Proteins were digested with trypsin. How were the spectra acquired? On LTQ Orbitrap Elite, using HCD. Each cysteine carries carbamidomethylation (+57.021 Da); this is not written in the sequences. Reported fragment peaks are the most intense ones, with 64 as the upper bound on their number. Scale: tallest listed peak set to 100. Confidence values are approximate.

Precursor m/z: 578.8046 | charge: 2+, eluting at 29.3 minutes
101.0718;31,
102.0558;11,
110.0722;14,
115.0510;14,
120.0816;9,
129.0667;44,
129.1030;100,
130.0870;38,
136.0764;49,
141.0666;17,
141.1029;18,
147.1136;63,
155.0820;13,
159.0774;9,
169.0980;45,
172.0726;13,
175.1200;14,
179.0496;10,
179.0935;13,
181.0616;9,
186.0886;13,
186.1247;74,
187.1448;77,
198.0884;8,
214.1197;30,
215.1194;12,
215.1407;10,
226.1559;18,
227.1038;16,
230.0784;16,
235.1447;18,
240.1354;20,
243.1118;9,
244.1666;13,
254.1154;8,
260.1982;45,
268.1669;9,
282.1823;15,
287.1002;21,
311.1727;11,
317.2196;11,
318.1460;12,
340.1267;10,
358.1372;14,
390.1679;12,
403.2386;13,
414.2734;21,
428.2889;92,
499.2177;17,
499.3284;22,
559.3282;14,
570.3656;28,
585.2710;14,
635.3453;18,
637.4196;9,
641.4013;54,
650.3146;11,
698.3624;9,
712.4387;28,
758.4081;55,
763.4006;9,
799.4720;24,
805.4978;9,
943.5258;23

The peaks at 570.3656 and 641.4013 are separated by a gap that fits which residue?
For a gap of 71.0357, the match is alanine (A), with residue mass 71.0371.

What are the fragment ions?
147.11 is y_1, 260.20 is y_2, 428.29 is y_4, 499.33 is y_5, 570.37 is y_6, 641.40 is y_7, 712.44 is y_8, 799.47 is y_9, 129.07 is b_2, 186.09 is b_3, 243.11 is b_4, 358.14 is b_5, 129.10 is y_1-H2O, 130.09 is y_1-NH3, 340.13 is b_5-H2O, 101.07 is a_2, 172.07 is GGG internal, 214.12 is AAA internal, 230.08 is GGD internal, 240.14 is AAP internal, 282.18 is PAI internal, 287.10 is GGGD internal, 311.17 is AAAP internal

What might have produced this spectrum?
AGGGDSAAAAPAIK
Assignment confidence: high

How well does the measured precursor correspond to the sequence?
Theoretical m/z = 578.8015, thus error = +5.4 ppm.